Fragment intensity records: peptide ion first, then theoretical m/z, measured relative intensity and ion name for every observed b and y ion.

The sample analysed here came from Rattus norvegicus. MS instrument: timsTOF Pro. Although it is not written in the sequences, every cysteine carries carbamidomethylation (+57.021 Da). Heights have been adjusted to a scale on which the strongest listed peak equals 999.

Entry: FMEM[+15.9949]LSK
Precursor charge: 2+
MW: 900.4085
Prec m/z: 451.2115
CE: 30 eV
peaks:
| 623.307 | 999 | (y5)
| 234.145 | 549 | (y2)
| 754.347 | 419 | (y6)
| 408.159 | 408 | (b3)
| 555.194 | 350 | (b4)
| 279.116 | 345 | (b2)
| 494.264 | 235 | (y4)
| 347.229 | 204 | (y3)
//

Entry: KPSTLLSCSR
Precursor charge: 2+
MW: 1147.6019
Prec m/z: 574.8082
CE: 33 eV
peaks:
| 1020.514 | 999 | (y9)
| 836.429 | 719 | (y7)
| 622.298 | 679 | (y5)
| 735.382 | 426 | (y6)
| 509.214 | 413 | (y4)
| 923.461 | 386 | (y8)
//

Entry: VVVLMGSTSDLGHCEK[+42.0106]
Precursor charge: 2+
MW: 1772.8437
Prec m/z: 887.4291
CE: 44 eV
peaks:
| 411.297 | 999 | (b4)
| 298.213 | 811 | (b3)
| 542.337 | 733 | (b5)
| 615.255 | 490 | (y4)
| 1232.521 | 490 | (y11)
| 987.420 | 466 | (y8)
| 1175.500 | 406 | (y10)
| 672.277 | 400 | (y5)
| 599.359 | 394 | (b6)
| 1088.468 | 327 | (y9)
| 1363.562 | 309 | (y12)
| 478.197 | 285 | (y3)
| 686.391 | 242 | (b7)
| 785.361 | 236 | (y6)
| 900.388 | 194 | (y7)
| 1476.646 | 164 | (y13)
| 1575.714 | 54 | (y14)
//

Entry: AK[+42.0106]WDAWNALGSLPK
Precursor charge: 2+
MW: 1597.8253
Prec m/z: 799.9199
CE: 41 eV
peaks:
| 799.467 | 999 | (y8)
| 1357.690 | 809 | (y12)
| 985.547 | 807 | (y9)
| 685.424 | 696 | (y7)
| 242.150 | 687 | (b2)
| 501.303 | 663 | (y5)
| 614.293 | 663 | (b5)
| 1056.584 | 584 | (y10)
| 428.229 | 537 | (b3)
| 1171.611 | 515 | (y11)
| 543.256 | 510 | (b4)
| 614.387 | 424 | (y6)
| 244.166 | 340 | (y2)
| 800.373 | 292 | (b6)
| 444.282 | 174 | (y4)
| 914.416 | 150 | (b7)
| 985.453 | 90 | (b8)
| 357.250 | 84 | (y3)
| 1155.558 | 84 | (b10)
| 1098.537 | 71 | (b9)
| 1355.674 | 20 | (b12)
| 1242.590 | 16 | (b11)
//

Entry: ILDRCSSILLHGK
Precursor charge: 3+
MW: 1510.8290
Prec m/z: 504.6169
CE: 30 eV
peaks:
| 699.880 | 999 | (y12^2)
| 643.338 | 723 | (y11^2)
| 832.398 | 662 | (b7)
| 567.361 | 327 | (y5)
| 945.482 | 327 | (b8)
| 454.277 | 312 | (y4)
| 1058.566 | 209 | (b9)
| 341.193 | 207 | (y3)
| 680.445 | 193 | (y6)
| 745.366 | 185 | (b6)
| 529.787 | 149 | (b9^2)
| 204.134 | 136 | (y2)
| 585.824 | 127 | (y10^2)
| 854.509 | 118 | (y8)
| 767.477 | 112 | (y7)
| 658.334 | 111 | (b5)
| 416.703 | 102 | (b7^2)
| 683.369 | 99 | (b12^2)
| 586.329 | 93 | (b10^2)
| 342.202 | 83 | (b3)
| 227.642 | 82 | (y4^2)
| 498.303 | 74 | (b4)
| 1171.650 | 71 | (b10)
| 227.175 | 66 | (b2)
| 1014.540 | 45 | (y9)
| 473.245 | 34 | (b8^2)
//

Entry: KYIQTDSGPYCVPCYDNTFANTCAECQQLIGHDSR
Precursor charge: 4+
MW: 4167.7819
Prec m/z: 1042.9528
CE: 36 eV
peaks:
| 657.295 | 999 | (b11^2)
| 671.812 | 979 | (y11^2)
| 706.829 | 928 | (b12^2)
| 707.331 | 797 | (y12^2)
| 916.903 | 777 | (b15^2)
| 607.291 | 737 | (y10^2)
| 1379.076 | 646 | (y23^2)
| 533.308 | 596 | (b4)
| 1111.489 | 545 | (y19^2)
| 836.415 | 474 | (b7)
| 1412.651 | 434 | (b12)
| 1169.003 | 394 | (y20^2)
| 1413.654 | 252 | (y12)
| 1414.094 | 202 | (b24^2)
//

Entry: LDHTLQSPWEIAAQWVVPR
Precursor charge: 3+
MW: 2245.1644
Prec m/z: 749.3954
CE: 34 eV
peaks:
| 795.899 | 999 | (b14^2)
| 660.833 | 678 | (b11^2)
| 888.939 | 551 | (b15^2)
| 463.764 | 471 | (y8^2)
| 604.291 | 459 | (b10^2)
| 696.351 | 459 | (b12^2)
| 656.388 | 448 | (y5)
| 731.870 | 408 | (b13^2)
| 446.730 | 396 | (b8^2)
| 938.473 | 396 | (b16^2)
| 784.446 | 368 | (y6)
| 272.172 | 362 | (y2)
| 371.240 | 327 | (y3)
| 795.400 | 316 | (b7)
| 467.225 | 304 | (b4)
| 1168.647 | 299 | (y10)
| 470.309 | 281 | (y4)
| 855.484 | 276 | (y7)
| 1039.605 | 264 | (y9)
| 539.769 | 195 | (b9^2)
| 926.521 | 132 | (y8)
| 1391.695 | 69 | (b12)
| 708.367 | 52 | (b6)
//

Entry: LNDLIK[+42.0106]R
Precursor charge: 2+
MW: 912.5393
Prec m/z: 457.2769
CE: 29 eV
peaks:
| 800.462 | 999 | (y6)
| 686.420 | 875 | (y5)
| 458.309 | 865 | (y3)
| 571.393 | 629 | (y4)
| 343.161 | 318 | (b3)
| 456.245 | 292 | (b4)
| 345.224 | 199 | (y2)
| 569.329 | 187 | (b5)
//

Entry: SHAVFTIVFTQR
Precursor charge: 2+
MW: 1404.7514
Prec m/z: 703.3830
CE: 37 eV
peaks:
| 296.135 | 999 | (b3)
| 225.098 | 939 | (b2)
| 864.494 | 853 | (y7)
| 1011.562 | 801 | (y8)
| 1181.668 | 680 | (y10)
| 395.204 | 663 | (b4)
| 1103.588 | 500 | (b10)
| 650.362 | 482 | (y5)
| 855.472 | 474 | (b8)
| 1110.631 | 456 | (y9)
| 551.294 | 431 | (y4)
| 643.320 | 413 | (b6)
| 763.446 | 413 | (y6)
| 542.272 | 396 | (b5)
| 756.404 | 388 | (b7)
//